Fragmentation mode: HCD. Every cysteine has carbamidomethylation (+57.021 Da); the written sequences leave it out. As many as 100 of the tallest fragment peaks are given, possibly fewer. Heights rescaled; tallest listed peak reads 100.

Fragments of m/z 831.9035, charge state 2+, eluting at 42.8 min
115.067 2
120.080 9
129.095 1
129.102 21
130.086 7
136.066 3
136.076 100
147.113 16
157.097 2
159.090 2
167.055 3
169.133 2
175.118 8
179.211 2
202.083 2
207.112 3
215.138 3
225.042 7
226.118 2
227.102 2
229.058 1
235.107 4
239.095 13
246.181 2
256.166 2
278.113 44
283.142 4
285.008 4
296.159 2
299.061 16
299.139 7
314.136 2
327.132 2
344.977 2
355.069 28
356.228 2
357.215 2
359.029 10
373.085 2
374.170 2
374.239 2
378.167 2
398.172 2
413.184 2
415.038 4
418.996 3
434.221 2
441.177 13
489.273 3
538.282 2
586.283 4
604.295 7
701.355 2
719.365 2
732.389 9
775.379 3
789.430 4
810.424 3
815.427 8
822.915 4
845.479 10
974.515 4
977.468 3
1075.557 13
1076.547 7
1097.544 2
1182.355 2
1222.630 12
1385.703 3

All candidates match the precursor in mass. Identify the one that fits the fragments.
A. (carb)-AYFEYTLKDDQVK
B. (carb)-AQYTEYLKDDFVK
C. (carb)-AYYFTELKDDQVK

C, peptide (carb)-AYYFTELKDDQVK. Counting the matched b and y ions gives 9 for A, 2 for B and 14 for C.

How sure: 99%
Ions assigned:
| m/z | ion |
|---|---|
| 136.076 | imm Y |
| 278.113 | b2 |
| 129.102 | y1-H2O |
| 147.113 | y1 |
| 441.177 | b3 |
| 1075.557 | y9 |
| 1222.630 | y10 |
| 845.479 | y7 |
| 120.080 | imm F |
| 732.389 | y6 |
| 130.086 | y1-NH3 |
| 299.139 | internal YY-CO |
| 604.295 | y5 |
| 586.283 | y5-H2O |
| 974.515 | y8 |
| 489.273 | y4 |
| 1385.703 | y11 |
| 378.167 | internal FTE |
| 538.282 | y9++ |
| 357.215 | y3-NH3 |
| 413.184 | a3 |
| 327.132 | internal YY |
| 356.228 | y3-H2O |
| 246.181 | y2 |
| 374.239 | y3 |